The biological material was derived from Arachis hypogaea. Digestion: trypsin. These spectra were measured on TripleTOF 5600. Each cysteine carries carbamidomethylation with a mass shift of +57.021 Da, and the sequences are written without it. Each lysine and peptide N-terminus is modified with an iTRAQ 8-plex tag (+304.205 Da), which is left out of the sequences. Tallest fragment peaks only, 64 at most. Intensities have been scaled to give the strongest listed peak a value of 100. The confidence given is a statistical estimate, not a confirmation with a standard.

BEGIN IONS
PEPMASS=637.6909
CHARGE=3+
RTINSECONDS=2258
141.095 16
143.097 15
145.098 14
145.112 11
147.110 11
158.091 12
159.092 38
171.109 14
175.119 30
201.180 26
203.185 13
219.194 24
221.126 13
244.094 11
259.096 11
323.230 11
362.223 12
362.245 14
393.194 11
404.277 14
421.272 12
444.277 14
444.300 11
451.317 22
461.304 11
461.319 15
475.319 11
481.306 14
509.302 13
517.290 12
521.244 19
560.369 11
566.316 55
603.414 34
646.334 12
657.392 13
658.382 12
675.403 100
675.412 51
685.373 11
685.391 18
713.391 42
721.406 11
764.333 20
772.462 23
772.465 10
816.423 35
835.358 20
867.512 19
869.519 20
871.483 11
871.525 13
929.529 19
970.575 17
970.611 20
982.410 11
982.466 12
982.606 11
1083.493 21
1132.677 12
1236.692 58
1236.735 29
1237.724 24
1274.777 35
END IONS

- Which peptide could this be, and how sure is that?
  RVDPPIIGLEVWGR, secure

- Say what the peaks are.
  - 175.119: y1
- 517.290: y4
- 646.334: y5
- 816.423: y7
- 929.529: y8
- 1236.692: y11
- 461.319: b1
- 675.412: b3
- 772.462: b4
- 869.519: b5
- 982.606: b6
- 158.091: y1-NH3
- 657.392: b3-H2O
- 658.382: b3-NH3
- 159.092: W immonium

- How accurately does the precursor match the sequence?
  Calculation gives m/z 637.7088, hence an error of -28.0 ppm.

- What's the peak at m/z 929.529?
  The m/z 929.529 peak is y8, meaning the last 8 residues (IGLEVWGR), charge 1+.